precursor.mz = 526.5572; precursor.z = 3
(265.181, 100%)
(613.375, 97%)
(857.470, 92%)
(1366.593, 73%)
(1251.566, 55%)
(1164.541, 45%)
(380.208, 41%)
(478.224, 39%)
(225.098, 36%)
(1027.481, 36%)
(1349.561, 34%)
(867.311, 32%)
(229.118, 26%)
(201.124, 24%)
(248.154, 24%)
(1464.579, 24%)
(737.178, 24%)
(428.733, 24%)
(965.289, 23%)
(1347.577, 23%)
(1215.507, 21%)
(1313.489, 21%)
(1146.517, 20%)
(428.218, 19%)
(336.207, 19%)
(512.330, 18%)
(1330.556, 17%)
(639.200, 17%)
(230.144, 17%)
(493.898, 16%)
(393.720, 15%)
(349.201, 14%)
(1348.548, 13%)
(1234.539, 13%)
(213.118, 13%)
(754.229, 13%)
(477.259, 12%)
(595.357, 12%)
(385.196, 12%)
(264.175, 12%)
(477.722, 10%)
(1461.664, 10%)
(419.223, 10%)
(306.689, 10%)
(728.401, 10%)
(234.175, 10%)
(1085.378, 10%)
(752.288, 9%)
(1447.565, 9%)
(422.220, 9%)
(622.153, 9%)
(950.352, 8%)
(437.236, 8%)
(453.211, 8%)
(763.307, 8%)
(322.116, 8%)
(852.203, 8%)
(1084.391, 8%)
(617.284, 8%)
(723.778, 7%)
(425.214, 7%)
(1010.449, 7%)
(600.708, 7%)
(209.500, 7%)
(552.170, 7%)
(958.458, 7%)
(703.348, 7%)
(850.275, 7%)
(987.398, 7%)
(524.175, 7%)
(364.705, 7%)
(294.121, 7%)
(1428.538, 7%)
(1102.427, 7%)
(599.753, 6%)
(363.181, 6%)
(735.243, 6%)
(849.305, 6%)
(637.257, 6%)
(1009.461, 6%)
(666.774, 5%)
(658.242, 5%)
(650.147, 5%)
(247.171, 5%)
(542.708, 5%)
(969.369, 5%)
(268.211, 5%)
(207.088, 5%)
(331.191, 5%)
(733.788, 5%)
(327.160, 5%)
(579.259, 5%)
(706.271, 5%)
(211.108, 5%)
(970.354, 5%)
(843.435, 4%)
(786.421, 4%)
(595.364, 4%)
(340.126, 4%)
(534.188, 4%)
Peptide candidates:
1. LDSHS(+79.97)DDDTK(+4.03)DNK(+4.03), 90%
2. LDS(+79.97)HSDDDTK(+4.03)DNK(+4.03), 5%
Formula: C58H85[2H]8N18O31P | Monoisotopic mass: 1576.6494 Da | Taxon: Homo sapiens
Annotation for the leading candidate:
265.18: y2
613.38: y5
1366.59: y12-H3PO4
1251.57: y11-H3PO4
1164.54: y10-H3PO4
380.21: y3
225.10: int. SH
1027.48: y9-H3PO4
1349.56: y11
867.31: b8-H3PO4
229.12: b2
201.12: a2
248.15: y2-NH3
1464.58: y12
965.29: b8
1215.51: b11-H3PO4
1313.49: b11
512.33: y4
493.90: parent-H3PO4+++
349.20: int. DTK(+4.03)
728.40: y6
234.18: int. TK(+4.03)
752.29: b7-H3PO4
1447.57: y12-NH3
422.22: y7++
453.21: b4
322.12: int. DSH-H2O
723.78: y12-H2O++
425.21: a4
958.46: y8
850.28: b7
364.71: y6++
363.18: y3-NH3
735.24: b6
637.26: b6-H3PO4
666.77: y11-NH3++
247.17: y2-H2O
207.09: int. SH-H2O
331.19: int. DTK(+4.03)-H2O
211.11: b2-H2O
843.44: y7
595.36: y5-H2O
340.13: int. DSH

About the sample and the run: The sample analysed here came from Homo sapiens. Proteolysis: trypsin. Run on Q Exactive HF-X. Fragment m/z values are singly charged equivalents where a charge could be assigned, and as recorded otherwise.